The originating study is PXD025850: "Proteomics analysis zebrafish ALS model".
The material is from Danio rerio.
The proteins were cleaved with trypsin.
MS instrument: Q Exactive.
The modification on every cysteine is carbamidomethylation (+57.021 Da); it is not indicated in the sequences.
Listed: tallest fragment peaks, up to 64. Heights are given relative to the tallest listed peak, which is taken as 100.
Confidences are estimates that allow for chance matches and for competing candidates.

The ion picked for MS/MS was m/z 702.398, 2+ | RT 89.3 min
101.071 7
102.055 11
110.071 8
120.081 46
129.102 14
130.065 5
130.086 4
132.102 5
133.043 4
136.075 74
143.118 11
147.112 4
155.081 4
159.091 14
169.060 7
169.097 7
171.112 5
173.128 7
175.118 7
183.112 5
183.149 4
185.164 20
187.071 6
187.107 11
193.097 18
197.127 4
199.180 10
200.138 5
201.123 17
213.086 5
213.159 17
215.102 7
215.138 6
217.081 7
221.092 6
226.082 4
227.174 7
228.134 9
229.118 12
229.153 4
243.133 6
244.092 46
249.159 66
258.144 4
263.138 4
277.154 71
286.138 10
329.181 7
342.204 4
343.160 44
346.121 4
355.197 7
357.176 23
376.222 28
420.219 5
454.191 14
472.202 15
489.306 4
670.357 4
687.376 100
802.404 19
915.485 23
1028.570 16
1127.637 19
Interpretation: YIVILDPAVSTGR
Estimated confidence: 99%
Could also be: none
Elemental formula: C64H106N16O19; Calculated mass: 1402.7820 Da; Explained intensity: 59%; Backbone bonds with an ion: 7 of 12; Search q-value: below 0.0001; Protein match: Sucrase-isomaltase, intestinal (si, A0AC58HWA7); Neutral mass: 1402.781 Da; Stretches of unproven order: Y1-I2, P7-V9, S10-G12
Labelled peaks: 136.08 -> Y immonium, 143.12 -> internal AV-CO, 169.10 -> internal PA, 171.11 -> internal AV, 175.12 -> y1, 185.16 -> internal IV-CO, 187.11 -> internal VS, 199.18 -> internal IL-CO, 201.12 -> internal LD-CO, 213.09 -> internal DP, 213.16 -> internal IV, 227.17 -> internal IL, 229.12 -> internal LD, 249.16 -> a2, 258.14 -> internal AVS, 277.15 -> b2, 342.20 -> internal ILD, 355.20 -> internal PAVS, 376.22 -> b3, 420.22 -> y4, 489.31 -> b4, 687.38 -> y7, 802.40 -> y8, 915.49 -> y9, 1028.57 -> y10, 1127.64 -> y11